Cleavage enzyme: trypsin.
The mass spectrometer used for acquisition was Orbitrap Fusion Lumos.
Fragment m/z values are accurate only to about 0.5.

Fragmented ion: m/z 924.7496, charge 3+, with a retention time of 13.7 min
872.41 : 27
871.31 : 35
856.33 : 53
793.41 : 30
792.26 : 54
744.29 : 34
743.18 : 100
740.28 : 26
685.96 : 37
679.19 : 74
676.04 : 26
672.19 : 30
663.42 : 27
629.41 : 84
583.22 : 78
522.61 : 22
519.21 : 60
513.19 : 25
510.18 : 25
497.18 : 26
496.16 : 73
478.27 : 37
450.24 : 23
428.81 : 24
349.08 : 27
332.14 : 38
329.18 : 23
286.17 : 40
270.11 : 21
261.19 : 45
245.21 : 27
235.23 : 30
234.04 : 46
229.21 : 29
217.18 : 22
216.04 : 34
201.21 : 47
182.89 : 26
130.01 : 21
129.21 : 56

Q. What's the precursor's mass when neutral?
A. M = (m/z − 1.00728) × 3 = 2771.227 Da.

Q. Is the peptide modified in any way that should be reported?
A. Yes. Present: carbamidomethylation on C20 and oxidation on M22.

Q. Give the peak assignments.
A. y2 +SK at 234.04, y3 +D at 349.08, y5 +SM[Oxidation] at 583.22, y6 +C[Carbamidomethyl] at 743.18, y7 +L at 856.33, y7^2+ at 428.81, b2 +VT at 201.21, b7 at 740.28, b8 +M at 871.31, b10^2+ +TA at 522.61, b12^2+ +VD at 629.41, b13^2+ +L at 685.96, y4 or b5 at 496.16, y6 M+1 at 744.29

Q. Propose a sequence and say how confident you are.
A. VTASHPFMTAVDLMEASQLC[Carbamidomethyl]SM[Oxidation]DSK, probability 0.98

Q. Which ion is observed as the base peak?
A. That's y6 at m/z 743.18, in other words the last 6 residues (CSMDSK), charge 1+.

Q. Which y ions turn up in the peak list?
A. y2, y3, y5, y6 and y7.

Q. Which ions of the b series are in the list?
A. b2, b7, b8, b10, b12 and b13.